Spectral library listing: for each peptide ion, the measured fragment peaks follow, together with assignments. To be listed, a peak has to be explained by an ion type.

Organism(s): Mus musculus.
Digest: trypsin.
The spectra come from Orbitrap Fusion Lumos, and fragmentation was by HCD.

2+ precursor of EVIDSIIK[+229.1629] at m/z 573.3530
- pico 185.165 intens. 2 (internal VI-CO)
- pico 201.123 intens. 50 (a2+)
- pico 203.066 intens. 4 (internal DS)
- pico 211.108 intens. 7 (b2-H2O+)
- pico 213.160 intens. 1 (internal VI)
- pico 229.118 intens. 35 (b2+)
- pico 230.170 intens. 12 (tag ion)
- pico 298.140 intens. 17 (internal IDS-H2O)
- pico 316.151 intens. 9 (internal IDS)
- pico 324.192 intens. 5 (b3-H2O+)
- pico 328.187 intens. 1 (internal VID)
- pico 342.203 intens. 2 (b3+)
- pico 359.250 intens. 1 (y1-NH3+)
- pico 376.276 intens. 61 (y1+)
- pico 429.235 intens. 1 (a4+)
- pico 439.219 intens. 2 (b4-H2O+)
- pico 457.230 intens. 1 (b4+)
- pico 489.360 intens. 100 (y2+)
- pico 526.251 intens. 4 (b5-H2O+)
- pico 544.262 intens. 1 (b5+)
- pico 602.444 intens. 23 (y3+)
- pico 671.466 intens. 2 (y4-H2O+)
- pico 689.476 intens. 43 (y4+)
- pico 786.493 intens. 6 (y5-H2O+)
- pico 804.503 intens. 49 (y5+)
- pico 899.577 intens. 2 (y6-H2O+)
- pico 917.587 intens. 15 (y6+)
P(correct): 0.99

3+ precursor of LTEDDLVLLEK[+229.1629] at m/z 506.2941
- pico 185.165 intens. 7 (internal LV-CO)
- pico 187.144 intens. 7 (a2+)
- pico 197.128 intens. 5 (b2-H2O+)
- pico 199.180 intens. 17 (internal LL-CO)
- pico 201.123 intens. 6 (internal DL-CO)
- pico 203.102 intens. 5 (internal TE-CO)
- pico 213.087 intens. 4 (internal TE-H2O)
- pico 213.160 intens. 8 (internal LV)
- pico 215.139 intens. 12 (b2+)
- pico 227.175 intens. 6 (internal LL)
- pico 229.118 intens. 7 (internal DL)
- pico 230.170 intens. 31 (tag ion)
- pico 231.097 intens. 10 (internal TE)
- pico 243.134 intens. 4 (internal LE)
- pico 328.187 intens. 5 (internal DLV)
- pico 342.093 intens. 10 (internal EDD-H2O)
- pico 344.145 intens. 18 (internal DDL)
- pico 346.124 intens. 12 (internal TED)
- pico 360.104 intens. 13 (internal EDD)
- pico 376.276 intens. 100 (y1+)
- pico 443.214 intens. 8 (internal DDLV)
- pico 459.208 intens. 6 (b4+)
- pico 461.151 intens. 19 (internal TEDD)
- pico 473.188 intens. 8 (internal EDDL)
- pico 487.308 intens. 19 (y2-H2O+)
- pico 546.240 intens. 10 (a5+)
- pico 556.225 intens. 19 (b5-H2O+)
- pico 574.235 intens. 23 (b5+)
- pico 618.402 intens. 82 (y3+)
- pico 659.324 intens. 8 (a6+)
- pico 669.308 intens. 14 (b6-H2O+)
- pico 687.319 intens. 11 (b6+)
- pico 731.486 intens. 46 (y4+)
- pico 768.377 intens. 7 (b7-H2O+)
- pico 786.387 intens. 6 (b7+)
- pico 830.554 intens. 5 (y5+)
P(correct): 0.99

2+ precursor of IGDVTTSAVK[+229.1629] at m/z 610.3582
- pico 143.118 intens. 3 (a2+)
- pico 171.113 intens. 7 (b2+)
- pico 173.056 intens. 4 (internal GD)
- pico 183.113 intens. 4 (internal VT-H2O)
- pico 185.092 intens. 6 (internal TT-H2O)
- pico 187.107 intens. 19 (internal DV-CO)
- pico 201.123 intens. 6 (internal VT)
- pico 203.103 intens. 4 (internal TT)
- pico 215.102 intens. 3 (internal DV)
- pico 230.170 intens. 32 (tag ion)
- pico 272.124 intens. 9 (internal GDV)
- pico 286.140 intens. 91 (b3+)
- pico 357.213 intens. 21 (a4+)
- pico 373.172 intens. 10 (internal GDVT)
- pico 376.276 intens. 89 (y1+)
- pico 385.208 intens. 4 (b4+)
- pico 468.246 intens. 3 (b5-H2O+)
- pico 475.344 intens. 67 (y2+)
- pico 546.381 intens. 57 (y3+)
- pico 615.401 intens. 5 (y4-H2O+)
- pico 633.413 intens. 92 (y4+)
- pico 716.451 intens. 5 (y5-H2O+)
- pico 734.461 intens. 91 (y5+)
- pico 817.497 intens. 7 (y6-H2O+)
- pico 835.508 intens. 100 (y6+)
- pico 934.576 intens. 8 (y7+)
- pico 1049.602 intens. 3 (y8+)
- pico 1106.623 intens. 8 (y9+)
P(correct): 0.99

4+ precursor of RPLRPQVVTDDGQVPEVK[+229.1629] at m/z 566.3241
- pico 199.108 intens. 14 (internal PE-CO)
- pico 227.103 intens. 16 (internal PE)
- pico 230.170 intens. 10 (tag ion)
- pico 342.218 intens. 2 (y4-H2O++)
- pico 351.224 intens. 30 (y4++)
- pico 376.276 intens. 32 (y1+)
- pico 424.267 intens. 4 (b7++)
- pico 473.801 intens. 9 (b8++)
- pico 475.344 intens. 52 (y2+)
- pico 506.320 intens. 3 (b4-NH3+)
- pico 515.320 intens. 2 (b9-H2O++)
- pico 523.346 intens. 3 (b4+)
- pico 524.325 intens. 8 (b9++)
- pico 572.833 intens. 3 (b10-H2O++)
- pico 573.326 intens. 5 (b10-NH3++)
- pico 581.838 intens. 58 (b10++)
- pico 586.376 intens. 7 (y3-H2O+)
- pico 604.387 intens. 38 (y3+)
- pico 630.346 intens. 8 (b11-H2O++)
- pico 630.840 intens. 10 (b11-NH3++)
- pico 639.351 intens. 73 (b11++)
- pico 659.352 intens. 3 (b12-NH3++)
- pico 667.863 intens. 33 (b12++)
- pico 701.439 intens. 100 (y4+)
- pico 722.886 intens. 7 (b13-H2O++)
- pico 723.381 intens. 7 (b13-NH3++)
- pico 731.431 intens. 3 (b6-NH3+)
- pico 731.891 intens. 72 (b13++)
- pico 749.405 intens. 7 (y12-NH3++)
- pico 781.425 intens. 3 (b14++)
- pico 830.499 intens. 6 (b7-NH3+)
- pico 929.567 intens. 5 (b8-NH3+)
- pico 1317.689 intens. 4 (b12-NH3+)
- pico 1334.715 intens. 2 (b12+)
P(correct): 0.99

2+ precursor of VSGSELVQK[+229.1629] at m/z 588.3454
- pico 145.061 intens. 4 (internal SG)
- pico 159.113 intens. 6 (a2+)
- pico 187.108 intens. 7 (b2+)
- pico 199.071 intens. 3 (internal SE-H2O)
- pico 214.082 intens. 6 (internal SGS-H2O)
- pico 217.082 intens. 6 (internal SE)
- pico 226.119 intens. 7 (b3-H2O+)
- pico 230.170 intens. 18 (tag ion)
- pico 232.093 intens. 6 (internal SGS)
- pico 243.134 intens. 4 (internal EL)
- pico 256.093 intens. 7 (internal GSE-H2O)
- pico 274.104 intens. 5 (internal GSE)
- pico 312.156 intens. 4 (internal SEL-H2O)
- pico 313.151 intens. 4 (b4-H2O+)
- pico 330.166 intens. 4 (internal SEL)
- pico 331.162 intens. 3 (b4+)
- pico 361.136 intens. 9 (internal SGSE)
- pico 376.276 intens. 63 (y1+)
- pico 387.188 intens. 4 (internal GSEL)
- pico 432.209 intens. 3 (a5+)
- pico 442.193 intens. 3 (b5-H2O+)
- pico 460.204 intens. 3 (b5+)
- pico 486.324 intens. 8 (y2-H2O+)
- pico 487.308 intens. 20 (y2-NH3+)
- pico 504.335 intens. 100 (y2+)
- pico 545.293 intens. 4 (a6+)
- pico 555.278 intens. 5 (b6-H2O+)
- pico 573.288 intens. 5 (b6+)
- pico 586.377 intens. 3 (y3-NH3+)
- pico 603.403 intens. 76 (y3+)
- pico 716.487 intens. 36 (y4+)
- pico 827.518 intens. 3 (y5-H2O+)
- pico 845.530 intens. 12 (y5+)
- pico 932.560 intens. 4 (y6+)
- pico 989.582 intens. 10 (y7+)
- pico 1076.615 intens. 5 (y8+)
P(correct): 0.99